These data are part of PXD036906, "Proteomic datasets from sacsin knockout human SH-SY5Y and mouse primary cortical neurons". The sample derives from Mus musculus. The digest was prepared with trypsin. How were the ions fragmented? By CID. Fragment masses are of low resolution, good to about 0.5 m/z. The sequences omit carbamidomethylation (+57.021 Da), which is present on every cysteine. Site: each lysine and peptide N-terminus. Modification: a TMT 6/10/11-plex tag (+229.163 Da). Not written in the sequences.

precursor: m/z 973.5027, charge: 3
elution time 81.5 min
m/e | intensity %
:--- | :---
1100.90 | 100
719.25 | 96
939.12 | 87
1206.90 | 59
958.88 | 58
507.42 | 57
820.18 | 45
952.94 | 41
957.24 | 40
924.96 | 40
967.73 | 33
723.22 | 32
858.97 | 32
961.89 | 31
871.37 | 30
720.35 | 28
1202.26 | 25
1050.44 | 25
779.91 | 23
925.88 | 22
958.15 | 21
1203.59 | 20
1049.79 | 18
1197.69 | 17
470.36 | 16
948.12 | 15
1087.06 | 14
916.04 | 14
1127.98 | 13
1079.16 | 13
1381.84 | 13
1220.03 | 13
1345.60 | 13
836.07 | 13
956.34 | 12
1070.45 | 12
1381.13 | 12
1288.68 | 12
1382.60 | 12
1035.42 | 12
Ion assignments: 719.25: y4; 820.18: y5; 957.24: y6; 1070.45: y7; 858.97: y12²⁺; 1288.68: y20²⁺; 1202.26: b9; 723.22: b11²⁺; 924.96: b14²⁺; 1050.44: b16²⁺; 1100.90: b17²⁺; 1206.90: b19²⁺; 956.34: b7-H2O; 916.04: b14-H2O²⁺ or y13²⁺; 967.73: p-H2O³⁺; 720.35: y4 isotope; 958.15: y6 isotope
Sequence: LSSVNEDLDNQLQYLHTPDMK - 90%
Modified residues: only the fixed ones
Molecular formula: C121[13C]8H206N30[15N]2O42S
Calculated mass: 2917.4897 Da
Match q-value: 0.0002
Source protein: Structural maintenance of chromosomes flexible hinge domain-containing protein 1 (Smchd1, Q6P5D8)
Protein's organism: Mus musculus
Precursor neutral mass: 2917.486 Da
Order not shown by the fragments: S2-D9, N10-Q11, L12-Y14, P18-D19, M20-K21